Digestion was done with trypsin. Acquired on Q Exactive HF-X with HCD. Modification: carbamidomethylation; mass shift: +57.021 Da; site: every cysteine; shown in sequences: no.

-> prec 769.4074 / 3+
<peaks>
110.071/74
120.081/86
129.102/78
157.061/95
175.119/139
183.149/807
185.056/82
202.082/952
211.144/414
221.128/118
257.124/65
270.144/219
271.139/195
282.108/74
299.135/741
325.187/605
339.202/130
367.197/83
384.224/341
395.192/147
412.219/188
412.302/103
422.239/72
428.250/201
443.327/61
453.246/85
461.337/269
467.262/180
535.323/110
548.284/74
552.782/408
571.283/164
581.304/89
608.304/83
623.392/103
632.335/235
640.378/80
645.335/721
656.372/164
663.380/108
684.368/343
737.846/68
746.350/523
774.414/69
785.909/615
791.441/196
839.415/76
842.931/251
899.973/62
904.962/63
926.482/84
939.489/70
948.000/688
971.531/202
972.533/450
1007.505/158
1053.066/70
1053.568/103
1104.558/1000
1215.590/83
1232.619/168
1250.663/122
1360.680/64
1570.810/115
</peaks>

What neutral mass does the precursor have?
Taking the proton mass 1.00728 off the m/z and then multiplying by 3 gives 2305.200 Da.

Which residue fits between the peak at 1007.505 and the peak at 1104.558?
The difference is 97.053, which corresponds to proline (P), residue mass 97.053.

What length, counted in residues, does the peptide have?
Length: 21 residues.

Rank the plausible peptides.
SNPLPINPLQQPPAGHPPFER (secure, 99%)

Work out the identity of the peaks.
{"y1": 175.119, "y4": 548.284, "y5": 645.335, "y7": 839.415, "y9": 1007.505, "y10": 1104.558, "y10 2+": 552.782, "y11": 1232.619, "y12": 1360.680, "y14": 1570.810, "y14 2+": 785.909, "y15 2+": 842.931, "y17 2+": 948.000, "y19 2+": 1053.066, "b2": 202.082, "b3": 299.135, "b4": 412.219, "y11-NH3": 1215.590, "y11-NH3 2+": 608.304, "y17-NH3 2+": 939.489, "b2-NH3": 185.056, "b3-NH3": 282.108, "b4-NH3": 395.192, "a3": 271.139, "a4": 384.224, "internal-PL-CO": 183.149, "internal-PL": 211.144, "internal-QQ": 257.124, "internal-NPL": 325.187, "internal-PLQ": 339.202, "internal-NPLP": 422.239, "internal-NPLQ": 453.246, "internal-PLQQ": 467.262, "internal-PLPIN": 535.323, "internal-PINPLQ": 663.380, "imm H": 110.071, "imm F": 120.081, "y19 2+ 13C": 1053.568}

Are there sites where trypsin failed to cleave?
Zero.

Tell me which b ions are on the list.
b2, b3 and b4.